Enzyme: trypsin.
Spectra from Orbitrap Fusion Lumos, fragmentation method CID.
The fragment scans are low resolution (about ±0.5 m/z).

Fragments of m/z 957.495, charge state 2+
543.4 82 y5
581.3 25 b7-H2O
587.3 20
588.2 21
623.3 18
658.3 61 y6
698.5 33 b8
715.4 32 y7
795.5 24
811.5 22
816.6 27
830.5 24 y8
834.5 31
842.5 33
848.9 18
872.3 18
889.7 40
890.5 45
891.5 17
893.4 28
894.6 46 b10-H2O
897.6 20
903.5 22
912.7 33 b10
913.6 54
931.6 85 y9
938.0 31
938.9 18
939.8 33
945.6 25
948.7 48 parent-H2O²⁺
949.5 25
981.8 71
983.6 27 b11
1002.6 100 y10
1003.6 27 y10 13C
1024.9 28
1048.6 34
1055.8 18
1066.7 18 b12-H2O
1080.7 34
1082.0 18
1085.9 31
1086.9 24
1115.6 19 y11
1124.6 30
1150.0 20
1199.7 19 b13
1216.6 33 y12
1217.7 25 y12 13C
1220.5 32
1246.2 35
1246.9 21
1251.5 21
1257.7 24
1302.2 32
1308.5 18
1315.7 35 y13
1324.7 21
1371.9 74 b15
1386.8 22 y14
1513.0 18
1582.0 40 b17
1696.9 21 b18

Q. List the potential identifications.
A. AAQLGSAVTLATDGDPIDAK [99%]

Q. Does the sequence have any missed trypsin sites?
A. None were missed.

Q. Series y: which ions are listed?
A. y5, y6, y7, y8, y9, y10, y11, y12, y13 and y14.

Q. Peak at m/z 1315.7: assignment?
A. It is y13 at m/z 1315.7: the last 13 residues (VTLATDGDPIDAK), charge 1+.